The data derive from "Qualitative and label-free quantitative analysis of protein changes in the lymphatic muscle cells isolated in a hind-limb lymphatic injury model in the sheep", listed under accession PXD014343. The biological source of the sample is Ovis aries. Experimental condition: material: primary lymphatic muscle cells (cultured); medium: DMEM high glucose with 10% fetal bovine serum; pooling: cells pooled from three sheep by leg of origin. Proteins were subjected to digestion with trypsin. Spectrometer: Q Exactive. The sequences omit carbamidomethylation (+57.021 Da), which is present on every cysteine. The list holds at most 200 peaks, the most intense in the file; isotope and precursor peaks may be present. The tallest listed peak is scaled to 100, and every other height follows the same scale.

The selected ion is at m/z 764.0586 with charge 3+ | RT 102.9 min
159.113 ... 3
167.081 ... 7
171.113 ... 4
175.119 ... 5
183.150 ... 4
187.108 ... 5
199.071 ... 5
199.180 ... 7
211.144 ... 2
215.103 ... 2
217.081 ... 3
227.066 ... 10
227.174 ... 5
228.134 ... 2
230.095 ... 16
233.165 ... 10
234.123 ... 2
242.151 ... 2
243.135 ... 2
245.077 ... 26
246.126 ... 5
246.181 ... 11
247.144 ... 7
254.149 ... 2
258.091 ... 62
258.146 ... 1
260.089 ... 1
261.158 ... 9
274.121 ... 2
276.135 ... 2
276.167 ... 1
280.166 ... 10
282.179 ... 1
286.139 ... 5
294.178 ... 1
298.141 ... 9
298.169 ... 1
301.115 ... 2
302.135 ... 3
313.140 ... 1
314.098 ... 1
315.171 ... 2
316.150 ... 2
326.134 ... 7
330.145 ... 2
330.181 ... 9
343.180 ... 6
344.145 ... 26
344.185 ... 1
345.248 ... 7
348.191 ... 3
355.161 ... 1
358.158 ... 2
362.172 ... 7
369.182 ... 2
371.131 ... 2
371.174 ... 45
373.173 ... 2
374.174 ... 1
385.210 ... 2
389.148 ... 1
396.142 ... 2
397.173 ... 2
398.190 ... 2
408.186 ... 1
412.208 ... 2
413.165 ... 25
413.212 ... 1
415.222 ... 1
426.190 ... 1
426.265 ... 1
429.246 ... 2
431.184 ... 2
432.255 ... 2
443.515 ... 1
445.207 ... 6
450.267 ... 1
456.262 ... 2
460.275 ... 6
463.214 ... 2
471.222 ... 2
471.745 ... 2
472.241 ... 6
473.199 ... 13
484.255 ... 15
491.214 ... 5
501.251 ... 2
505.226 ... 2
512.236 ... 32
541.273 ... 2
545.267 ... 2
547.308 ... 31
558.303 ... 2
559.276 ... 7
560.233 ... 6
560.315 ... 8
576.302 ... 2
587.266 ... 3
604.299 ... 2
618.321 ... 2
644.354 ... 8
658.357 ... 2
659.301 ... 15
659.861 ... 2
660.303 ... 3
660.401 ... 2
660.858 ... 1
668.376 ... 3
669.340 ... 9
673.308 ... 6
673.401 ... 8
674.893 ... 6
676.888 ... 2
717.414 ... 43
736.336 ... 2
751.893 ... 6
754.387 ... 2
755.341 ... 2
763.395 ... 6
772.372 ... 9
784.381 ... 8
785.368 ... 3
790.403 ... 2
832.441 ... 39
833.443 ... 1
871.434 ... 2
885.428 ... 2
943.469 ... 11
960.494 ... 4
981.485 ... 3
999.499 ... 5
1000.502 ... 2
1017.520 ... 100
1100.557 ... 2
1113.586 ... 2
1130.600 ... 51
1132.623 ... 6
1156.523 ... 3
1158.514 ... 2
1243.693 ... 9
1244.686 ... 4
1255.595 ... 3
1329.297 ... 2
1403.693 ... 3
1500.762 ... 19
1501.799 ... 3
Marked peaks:
int SV-CO	159.113
int LG	171.113
int SV	187.108
int IL-CO	199.180
int DV	215.103
a2	217.081
b2-H2O	227.066
int IL	227.174
int PC-CO	230.095
int FL-CO	233.165
b2	245.077
int CI-CO	246.126
y2	246.181
int VF	247.144
int PC	258.091
int GIS	258.146
int FL	261.158
int CI	274.121
int N[+0.9840]GI	286.139
int GQN[+0.9840]	301.115
int SDV	302.135
a3	316.150
b3-H2O	326.134
int FLS-H2O	330.181
b3	344.145
y3	345.248
int FLS	348.191
int DVF	362.172
int PCI	371.174
int N[+0.9840]GIS	373.173
int ISDV	415.222
y4	460.275
y9-H2O^2	471.745
y9-NH3^2	472.241
b4-H2O	473.199
int PCIL	484.255
b4	491.214
y5	547.308
a5	576.302
b5	604.299
y6	660.401
int PCILGQ	669.340
b6-H2O	673.308
y7	717.414
b7-H2O	772.372
b7	790.403
y8	832.441
y8 isotope	833.443
y9-NH3	943.469
y9	960.494
y10-H2O	999.499
y10-H2O isotope	1000.502
y10	1017.520
y11-NH3	1113.586
y11	1130.600
y12	1243.693
y12 isotope	1244.686
y13	1403.693
y14	1500.762
Peptide: EDVFLSVPCILGQN[+0.9840]GISDVVK (99%)
PTMs: deamidation on N14
Monoisotopic mass: 2289.1563 Da
Explained intensity: 69%
Precursor neutral mass: 2289.154 Da
Order not fixed by the main ion series: E1-D2, S6-V7, V20-K21